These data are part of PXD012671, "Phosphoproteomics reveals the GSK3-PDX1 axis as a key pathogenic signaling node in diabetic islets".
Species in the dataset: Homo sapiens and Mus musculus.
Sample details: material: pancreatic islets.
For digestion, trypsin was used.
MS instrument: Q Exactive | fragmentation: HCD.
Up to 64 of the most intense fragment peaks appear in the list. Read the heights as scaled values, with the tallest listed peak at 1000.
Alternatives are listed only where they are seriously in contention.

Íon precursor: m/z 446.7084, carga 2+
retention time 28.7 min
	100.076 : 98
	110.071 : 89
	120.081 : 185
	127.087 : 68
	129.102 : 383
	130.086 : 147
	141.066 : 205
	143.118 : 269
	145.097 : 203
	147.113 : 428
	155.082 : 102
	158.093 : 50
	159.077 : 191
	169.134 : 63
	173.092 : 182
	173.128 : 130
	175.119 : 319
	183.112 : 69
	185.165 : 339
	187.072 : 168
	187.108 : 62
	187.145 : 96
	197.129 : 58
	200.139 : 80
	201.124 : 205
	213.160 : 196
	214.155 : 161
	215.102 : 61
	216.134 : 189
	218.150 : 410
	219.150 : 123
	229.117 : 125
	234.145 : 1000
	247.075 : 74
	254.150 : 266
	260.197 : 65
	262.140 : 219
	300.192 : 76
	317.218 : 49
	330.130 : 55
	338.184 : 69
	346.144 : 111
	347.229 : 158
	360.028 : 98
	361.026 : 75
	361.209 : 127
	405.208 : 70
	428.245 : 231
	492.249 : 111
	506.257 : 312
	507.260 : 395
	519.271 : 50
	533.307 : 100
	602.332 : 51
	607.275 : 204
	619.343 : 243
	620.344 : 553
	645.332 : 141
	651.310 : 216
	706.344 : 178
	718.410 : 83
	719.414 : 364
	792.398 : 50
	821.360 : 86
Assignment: ADVDMVDK (very high, 99%)
Mods: none; Calculated monoisotopic mass: 891.4008 Da; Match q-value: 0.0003; Precursor neutral mass: 891.402 Da; Residues the ladder does not order: A1-D2
Fragment ions:
y1	147.113
y2	262.140
y3	361.209
y4	492.249
y5	607.275
y6	706.344
b2	187.072
y1-18	129.102
y1-17	130.086
a2	159.077